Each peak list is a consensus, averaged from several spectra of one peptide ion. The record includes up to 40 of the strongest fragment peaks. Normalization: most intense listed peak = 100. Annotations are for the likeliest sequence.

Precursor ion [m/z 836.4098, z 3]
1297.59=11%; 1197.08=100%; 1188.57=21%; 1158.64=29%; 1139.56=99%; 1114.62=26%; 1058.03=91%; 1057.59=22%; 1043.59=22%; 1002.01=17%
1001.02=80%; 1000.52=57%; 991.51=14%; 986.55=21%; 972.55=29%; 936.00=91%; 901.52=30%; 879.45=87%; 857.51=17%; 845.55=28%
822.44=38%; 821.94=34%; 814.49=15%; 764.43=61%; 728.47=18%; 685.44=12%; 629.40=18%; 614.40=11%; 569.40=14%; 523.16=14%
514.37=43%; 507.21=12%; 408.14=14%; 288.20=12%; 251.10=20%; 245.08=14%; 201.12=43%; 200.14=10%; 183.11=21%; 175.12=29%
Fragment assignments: y1 at 175.12, y2 at 288.20, y4 at 514.37, y5 at 629.40, y6 at 728.47, y7 at 857.51, y8 at 986.55, y9 at 1057.59, y10 at 1158.64, y14^2 at 822.44, y17^2 at 1001.02, b4 at 507.21, y20-18^2 at 1188.57, a2 at 201.12, int(YN[Deamidated]E) at 408.14, int(DYN[Deamidated]E) at 523.16
Ranked matches:
* IDYN[Deamidated]EIDDN[Deamidated]RVTAEEVDILLR	99%
PTMs: deamidation on N4 and deamidation on N9; Molecular formula: C107H171N27O42; Intensity explained: 32%; Bonds covered: 11 of 20; Species: Escherichia coli

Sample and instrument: The sample was taken from Escherichia coli. Frag. method: HCD.